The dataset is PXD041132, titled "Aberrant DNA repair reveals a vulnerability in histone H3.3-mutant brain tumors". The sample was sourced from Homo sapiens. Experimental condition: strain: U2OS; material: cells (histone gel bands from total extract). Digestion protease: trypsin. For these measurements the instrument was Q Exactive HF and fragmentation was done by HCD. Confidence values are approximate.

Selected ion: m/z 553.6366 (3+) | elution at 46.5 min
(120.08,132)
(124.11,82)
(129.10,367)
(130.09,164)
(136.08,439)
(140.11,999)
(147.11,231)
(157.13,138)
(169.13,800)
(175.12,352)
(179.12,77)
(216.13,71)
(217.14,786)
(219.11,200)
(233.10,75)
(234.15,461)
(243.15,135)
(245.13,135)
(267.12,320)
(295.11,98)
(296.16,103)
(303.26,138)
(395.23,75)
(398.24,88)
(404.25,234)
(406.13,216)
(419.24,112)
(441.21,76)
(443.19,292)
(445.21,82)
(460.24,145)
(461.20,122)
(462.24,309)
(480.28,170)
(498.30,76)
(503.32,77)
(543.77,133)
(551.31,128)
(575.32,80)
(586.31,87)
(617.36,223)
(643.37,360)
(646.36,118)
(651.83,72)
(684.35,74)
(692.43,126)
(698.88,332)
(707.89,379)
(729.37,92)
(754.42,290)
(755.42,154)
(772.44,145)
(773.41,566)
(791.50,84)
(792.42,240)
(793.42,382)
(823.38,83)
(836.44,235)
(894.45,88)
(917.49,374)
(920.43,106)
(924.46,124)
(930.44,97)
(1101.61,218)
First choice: IMEK[+56.0262]K[+56.0262]YHNVGLSK
Confidence: 0.90
Modifications: propionylation on K4 and propionylation on K5; Molecular formula: C75H123N19O21S; Monoisotopic mass: 1657.8862 Da; Bond coverage: 11 of 12; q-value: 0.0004; Protein's organism: Homo sapiens; Precursor neutral mass: 1657.888 Da; Residues the ladder does not order: G10-L11
Annotation: a2 at 217.14; y12 2+ at 773.41; y2 at 234.15; Y immonium at 136.08; y11 2+ at 707.89; y8 at 917.49; y1-H2O at 129.10; y10 2+ at 643.37; y11-H2O 2+ at 698.88; y7 at 754.42; y4 at 404.25; y1 at 147.11; y6 at 617.36; y9 at 1101.61; internal-EK[+56.0262]K[+56.0262]-H2O at 480.28; y1-NH3 at 130.09; b2 at 245.13; y9 2+ at 551.31; internal-MEK[+56.0262] at 445.21; y5 at 503.32; internal-EK[+56.0262]K[+56.0262] at 498.30; y2-H2O at 216.13